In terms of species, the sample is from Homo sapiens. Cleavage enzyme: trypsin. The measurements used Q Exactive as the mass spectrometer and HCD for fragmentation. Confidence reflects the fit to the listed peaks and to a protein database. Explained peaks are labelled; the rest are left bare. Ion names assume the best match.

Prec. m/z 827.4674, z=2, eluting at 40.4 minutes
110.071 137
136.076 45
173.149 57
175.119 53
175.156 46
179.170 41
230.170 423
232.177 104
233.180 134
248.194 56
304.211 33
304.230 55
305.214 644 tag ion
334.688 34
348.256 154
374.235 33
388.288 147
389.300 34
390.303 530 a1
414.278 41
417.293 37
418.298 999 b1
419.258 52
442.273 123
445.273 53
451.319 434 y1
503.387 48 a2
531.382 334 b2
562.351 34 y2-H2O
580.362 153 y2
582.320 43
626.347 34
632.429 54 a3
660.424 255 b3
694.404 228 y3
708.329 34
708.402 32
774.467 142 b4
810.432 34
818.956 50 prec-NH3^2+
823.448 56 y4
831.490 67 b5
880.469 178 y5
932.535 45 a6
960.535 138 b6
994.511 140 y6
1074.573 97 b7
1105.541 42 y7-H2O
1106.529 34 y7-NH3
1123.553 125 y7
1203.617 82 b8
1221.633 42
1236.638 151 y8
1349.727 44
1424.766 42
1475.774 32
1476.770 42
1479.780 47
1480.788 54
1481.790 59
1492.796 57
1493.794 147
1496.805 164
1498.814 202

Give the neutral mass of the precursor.
Neutral mass = 2 × (m/z − 1.00728) = 1652.920 Da.

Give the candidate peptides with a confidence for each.
(+304.21)-IIENGENEK(+304.21) (firm, 99%)

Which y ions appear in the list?
y1, y2, y3, y4, y5, y6, y7 and y8.